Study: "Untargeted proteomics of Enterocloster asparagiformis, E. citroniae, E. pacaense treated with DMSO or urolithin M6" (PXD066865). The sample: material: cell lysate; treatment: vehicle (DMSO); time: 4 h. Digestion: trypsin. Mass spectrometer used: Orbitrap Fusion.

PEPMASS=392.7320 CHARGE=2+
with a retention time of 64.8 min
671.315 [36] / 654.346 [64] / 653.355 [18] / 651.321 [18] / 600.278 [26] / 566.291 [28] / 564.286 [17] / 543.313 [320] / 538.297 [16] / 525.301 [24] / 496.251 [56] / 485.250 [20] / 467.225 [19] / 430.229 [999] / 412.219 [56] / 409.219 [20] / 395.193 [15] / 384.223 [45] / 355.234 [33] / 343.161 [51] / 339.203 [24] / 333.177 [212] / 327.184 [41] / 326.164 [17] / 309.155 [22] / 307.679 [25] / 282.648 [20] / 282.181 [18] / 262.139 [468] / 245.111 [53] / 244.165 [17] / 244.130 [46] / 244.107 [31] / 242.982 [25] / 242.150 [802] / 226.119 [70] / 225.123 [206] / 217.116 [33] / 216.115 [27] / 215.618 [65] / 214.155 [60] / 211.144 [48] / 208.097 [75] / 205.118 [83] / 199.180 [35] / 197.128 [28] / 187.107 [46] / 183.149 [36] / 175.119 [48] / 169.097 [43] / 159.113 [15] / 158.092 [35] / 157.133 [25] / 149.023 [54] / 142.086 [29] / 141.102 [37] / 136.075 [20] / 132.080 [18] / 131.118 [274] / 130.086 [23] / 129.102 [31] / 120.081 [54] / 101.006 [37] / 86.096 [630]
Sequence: QILPDAK
Match confidence: tentative
Runners-up: QILPADK [speculative]; IQLPDAK [speculative]
Two adjacent residues could be the other way round.
Annotated peaks for the first candidate:
* 333.18 = y3
* 430.23 = y4
* 215.62 = y4++
* 543.31 = y5
* 242.15 = b2
* 355.23 = b3
* 129.10 = y1-H2O
* 130.09 = y1-NH3
* 412.22 = y4-H2O
* 525.30 = y5-H2O
* 225.12 = b2-NH3
* 214.16 = a2
* 183.15 = LP-CO internal
* 211.14 = LP internal
* 86.10 = Imm-L/I